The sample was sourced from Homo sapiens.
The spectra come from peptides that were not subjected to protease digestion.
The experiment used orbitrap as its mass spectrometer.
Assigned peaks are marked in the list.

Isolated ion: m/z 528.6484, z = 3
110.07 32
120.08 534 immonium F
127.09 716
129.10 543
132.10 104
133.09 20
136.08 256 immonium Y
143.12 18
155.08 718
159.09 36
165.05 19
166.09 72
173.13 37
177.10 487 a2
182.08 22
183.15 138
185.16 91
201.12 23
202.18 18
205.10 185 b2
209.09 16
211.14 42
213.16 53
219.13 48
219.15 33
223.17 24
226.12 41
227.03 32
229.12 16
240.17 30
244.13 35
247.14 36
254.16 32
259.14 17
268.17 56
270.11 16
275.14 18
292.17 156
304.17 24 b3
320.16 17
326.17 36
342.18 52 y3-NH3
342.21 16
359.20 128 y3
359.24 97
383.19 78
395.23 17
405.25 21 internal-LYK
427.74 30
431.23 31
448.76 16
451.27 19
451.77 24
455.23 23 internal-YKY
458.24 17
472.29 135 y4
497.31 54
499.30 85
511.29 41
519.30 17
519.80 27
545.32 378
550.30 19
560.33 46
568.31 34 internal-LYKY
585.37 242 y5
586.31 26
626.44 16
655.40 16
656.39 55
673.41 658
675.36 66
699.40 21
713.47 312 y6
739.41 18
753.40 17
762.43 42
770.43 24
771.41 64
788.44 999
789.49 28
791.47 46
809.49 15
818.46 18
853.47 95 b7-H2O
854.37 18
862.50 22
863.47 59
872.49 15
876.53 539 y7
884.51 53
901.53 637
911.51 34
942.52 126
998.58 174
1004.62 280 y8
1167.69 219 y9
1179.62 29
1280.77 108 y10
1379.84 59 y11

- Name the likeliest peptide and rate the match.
  GFVLYKYKLLPRS, 99%
Apparently also in the isolation window: GPLDKWRAL (2+), giving 132.10 = y1, 155.08 = b2, 268.17 = b3, 359.24 = y3, 383.19 = b4, 511.29 = b5, 545.32 = y4, 673.41 = y5, 788.44 = y6, 901.53 = y7, 998.58 = y8